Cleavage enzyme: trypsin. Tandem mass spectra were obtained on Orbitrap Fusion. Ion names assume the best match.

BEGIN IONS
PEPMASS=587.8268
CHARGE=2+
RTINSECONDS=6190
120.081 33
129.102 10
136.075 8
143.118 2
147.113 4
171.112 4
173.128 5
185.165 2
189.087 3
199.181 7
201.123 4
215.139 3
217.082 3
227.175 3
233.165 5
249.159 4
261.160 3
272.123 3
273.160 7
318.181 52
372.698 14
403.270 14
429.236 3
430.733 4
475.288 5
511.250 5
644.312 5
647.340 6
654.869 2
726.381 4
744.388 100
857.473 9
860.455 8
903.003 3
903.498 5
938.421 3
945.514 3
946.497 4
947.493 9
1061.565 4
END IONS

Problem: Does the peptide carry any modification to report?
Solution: No, none to report.

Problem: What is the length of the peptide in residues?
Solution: Its length is 11 residues.

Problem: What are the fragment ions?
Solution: 120.081 -> F immonium, 129.102 -> y_1-H2O, 143.118 -> a_2, 147.113 -> y_1, 171.112 -> b_2, 233.165 -> int. FL-CO, 261.160 -> int. FL, 318.181 -> b_3, 372.698 -> y_7²⁺, 429.236 -> y_8²⁺, 475.288 -> y_4, 511.250 -> int. PGDLQ, 647.340 -> y_6, 726.381 -> y_7-H2O, 744.388 -> y_7, 857.473 -> y_8, 1061.565 -> y_10

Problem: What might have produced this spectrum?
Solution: {"LGFLPGDLQSK": "99%"}

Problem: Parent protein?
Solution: PhoH-like protein (ABID13_001579, A0A3E2VFI8, Enterocloster citroniae), residues 173 to 183; number of other genes with the same peptide: 2.

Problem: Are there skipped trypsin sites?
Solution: None.

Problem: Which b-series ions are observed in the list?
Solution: b2 and b3.

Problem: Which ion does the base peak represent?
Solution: m/z: 744.388 | Ion: y_7 | Description: the last 7 residues (PGDLQSK), charge 1+